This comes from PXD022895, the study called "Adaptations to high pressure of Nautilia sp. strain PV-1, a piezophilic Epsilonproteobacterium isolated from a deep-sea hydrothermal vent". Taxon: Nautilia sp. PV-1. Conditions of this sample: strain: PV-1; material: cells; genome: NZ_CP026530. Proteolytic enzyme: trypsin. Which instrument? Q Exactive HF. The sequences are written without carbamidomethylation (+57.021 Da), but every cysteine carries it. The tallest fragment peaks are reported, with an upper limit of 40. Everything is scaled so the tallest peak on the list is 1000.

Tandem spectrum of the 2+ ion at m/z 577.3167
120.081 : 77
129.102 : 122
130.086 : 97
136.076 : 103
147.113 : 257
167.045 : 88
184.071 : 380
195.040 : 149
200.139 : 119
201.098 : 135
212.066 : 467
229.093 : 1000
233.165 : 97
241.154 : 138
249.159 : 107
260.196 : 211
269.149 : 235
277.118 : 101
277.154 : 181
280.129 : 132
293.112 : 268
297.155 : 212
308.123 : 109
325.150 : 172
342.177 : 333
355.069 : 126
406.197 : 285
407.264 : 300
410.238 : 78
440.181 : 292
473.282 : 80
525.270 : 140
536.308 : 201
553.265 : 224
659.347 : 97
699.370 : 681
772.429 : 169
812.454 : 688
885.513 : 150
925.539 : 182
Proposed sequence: NNILYEFIK (99%)
PTMs: none; Molecular formula: C55H84N12O15; Backbone bonds with an ion: 7 of 8; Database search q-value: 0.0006; Stretches of unproven order: none
Labelled peaks:
147.11	y1
260.20	y2
407.26	y3
536.31	y4
699.37	y5
812.45	y6
925.54	y7
229.09	b2
342.18	b3
129.10	y1-18
130.09	y1-17
212.07	b2-17
325.15	b3-17
201.10	a2
249.16	LY-28 internal
277.12	EF internal
277.15	LY internal
293.11	YE internal
406.20	LYE internal
440.18	YEF internal
553.27	LYEF internal
120.08	Imm-F
136.08	Imm-Y